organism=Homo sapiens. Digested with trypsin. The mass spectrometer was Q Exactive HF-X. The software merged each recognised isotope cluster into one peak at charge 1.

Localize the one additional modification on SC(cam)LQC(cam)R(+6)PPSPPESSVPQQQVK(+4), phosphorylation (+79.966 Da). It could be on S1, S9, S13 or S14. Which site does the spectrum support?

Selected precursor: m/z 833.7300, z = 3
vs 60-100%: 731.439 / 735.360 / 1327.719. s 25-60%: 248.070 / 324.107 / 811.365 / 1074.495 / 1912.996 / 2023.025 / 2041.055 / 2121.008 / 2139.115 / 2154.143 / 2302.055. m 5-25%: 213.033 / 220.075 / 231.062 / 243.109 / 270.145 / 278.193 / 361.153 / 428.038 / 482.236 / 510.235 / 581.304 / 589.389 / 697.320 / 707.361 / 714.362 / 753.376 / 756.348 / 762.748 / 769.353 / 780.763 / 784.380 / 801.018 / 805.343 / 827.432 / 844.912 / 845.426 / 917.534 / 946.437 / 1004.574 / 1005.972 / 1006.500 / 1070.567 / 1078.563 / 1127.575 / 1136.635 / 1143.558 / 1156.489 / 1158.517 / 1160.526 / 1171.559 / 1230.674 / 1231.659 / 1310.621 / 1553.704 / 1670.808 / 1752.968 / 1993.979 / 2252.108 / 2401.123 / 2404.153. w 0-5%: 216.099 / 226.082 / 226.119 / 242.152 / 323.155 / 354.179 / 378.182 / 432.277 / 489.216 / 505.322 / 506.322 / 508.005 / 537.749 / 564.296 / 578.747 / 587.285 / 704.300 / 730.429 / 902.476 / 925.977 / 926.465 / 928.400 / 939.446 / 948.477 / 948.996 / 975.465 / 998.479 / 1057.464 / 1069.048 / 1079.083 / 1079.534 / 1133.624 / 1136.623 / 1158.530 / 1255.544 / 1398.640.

Modification at S9 explains y9+ at 1004.574, y11+ at 1230.674 and y12+ at 1327.719; modification at S13 does not. Ion(s) y9+ at 1004.574, y11+ at 1230.674 and y12+ at 1327.719: match for S9, no match for S14. With the modification on S9 there is a fit to b2+ at 248.070, b6+ at 811.365 and y19+ at 2252.108; with it on S1 there is not. With the modification at S9, the peptide reads SC(cam)LQC(cam)R(+6)PPS(ph)PPESSVPQQQVK(+4).

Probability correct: 0.99
Annotation:
220.08	a2+
226.12	int. PQ
242.15	int. LQ
248.07	b2+
354.18	int. PQQ
361.15	b3+
482.24	int. PQQQ
489.22	b4+
506.32	y4+
537.75	b9-H3PO4++
581.30	int. PQQQV
731.44	y6+
811.37	b6+
844.91	y15++
917.53	y8+
925.98	y16++
1004.57	y9+
1005.97	y17++
1074.50	b9-H3PO4+
1133.62	y10+
1171.56	b10-H3PO4+
1230.67	y11+
1327.72	y12+
1670.81	y15-H2O+
1752.97	y16-H3PO4+
1913.00	y17-H3PO4+
1993.98	y17-NH3+
2041.06	y18-H3PO4+
2121.01	y18-H2O+
2154.14	y19-H3PO4+
2252.11	y19+